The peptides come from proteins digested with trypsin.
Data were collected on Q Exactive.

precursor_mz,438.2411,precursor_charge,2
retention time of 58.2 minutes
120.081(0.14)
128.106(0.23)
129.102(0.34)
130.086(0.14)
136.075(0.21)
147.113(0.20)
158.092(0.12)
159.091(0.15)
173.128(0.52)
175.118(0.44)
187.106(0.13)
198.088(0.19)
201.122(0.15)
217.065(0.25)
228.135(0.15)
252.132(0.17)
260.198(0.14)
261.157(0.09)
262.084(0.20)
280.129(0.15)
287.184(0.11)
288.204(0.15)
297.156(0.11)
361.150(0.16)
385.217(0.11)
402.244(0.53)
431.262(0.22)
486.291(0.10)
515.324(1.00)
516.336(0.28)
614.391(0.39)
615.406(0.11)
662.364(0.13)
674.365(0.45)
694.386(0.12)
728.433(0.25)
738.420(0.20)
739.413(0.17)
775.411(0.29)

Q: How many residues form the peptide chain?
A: Residue count: 7.

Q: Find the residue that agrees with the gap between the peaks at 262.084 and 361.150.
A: The spacing of 99.066 matches valine (V), whose residue mass is 99.068.

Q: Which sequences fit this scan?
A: M(ox)NVLNIR
Conf.: 99%
Could also be: none found

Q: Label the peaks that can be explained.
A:
158.092: y1-NH3+
175.118: y1+
262.084: b2+
288.204: y2+
297.156: b3-CH4SO+
361.150: b3+
385.217: y3-NH3+
402.244: y3+
515.324: y4+
614.391: y5+
728.433: y6+

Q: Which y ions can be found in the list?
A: y1, y2, y3, y4, y5 and y6.